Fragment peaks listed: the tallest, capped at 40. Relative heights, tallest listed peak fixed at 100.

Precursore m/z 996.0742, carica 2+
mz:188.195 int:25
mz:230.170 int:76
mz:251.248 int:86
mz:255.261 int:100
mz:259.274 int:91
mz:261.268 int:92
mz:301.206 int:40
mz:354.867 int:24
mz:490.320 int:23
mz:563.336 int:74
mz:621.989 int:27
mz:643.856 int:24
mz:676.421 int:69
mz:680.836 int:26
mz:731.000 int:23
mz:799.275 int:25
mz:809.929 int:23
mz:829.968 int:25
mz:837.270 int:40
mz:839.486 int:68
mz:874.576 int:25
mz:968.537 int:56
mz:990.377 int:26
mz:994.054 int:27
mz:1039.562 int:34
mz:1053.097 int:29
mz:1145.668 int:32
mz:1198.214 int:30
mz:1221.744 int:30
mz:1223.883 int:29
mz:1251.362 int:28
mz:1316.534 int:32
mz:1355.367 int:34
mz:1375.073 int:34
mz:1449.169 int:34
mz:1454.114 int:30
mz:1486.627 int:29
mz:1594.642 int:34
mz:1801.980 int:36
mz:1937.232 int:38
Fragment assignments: 230.170 is whole tag | 301.206 is b1 | 490.320 is y2 | 563.336 is b3 | 676.421 is b4 | 839.486 is b5 | 968.537 is y6
Top hit: [TMT6plex]-AVYIYLAPYFANK[TMT6plex] [almost certain, 99%]
Modified residues: a TMT 6/10/11-plex tag on the N-terminus and a TMT 6/10/11-plex tag on K13; Calculated mass: 1990.1334 Da; Precursor mass error: +0.2 ppm; Intensity explained: 25%; Bonds covered: 6 of 12; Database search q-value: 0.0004; Source protein: SCO-spondin (MGAL_10B040589, A0A8B6DPQ0); Precursor neutral mass: 1990.134 Da; Order not fixed by the main ion series: V2-Y3, L6-A7, P8-A11, N12-K13

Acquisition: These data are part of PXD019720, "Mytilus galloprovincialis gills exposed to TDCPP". Species: Mytilus galloprovincialis. The sample: run type: fraction series; material: gills; mixed conditions: control, solvent control (acetone) and TDCPP 10 µg/L at 7 and 28 days; extract: high pH reversed-phase peptide fraction; fraction: fraction 8. The peptides result from digestion with trypsin. These spectra were measured on LTQ Orbitrap Elite.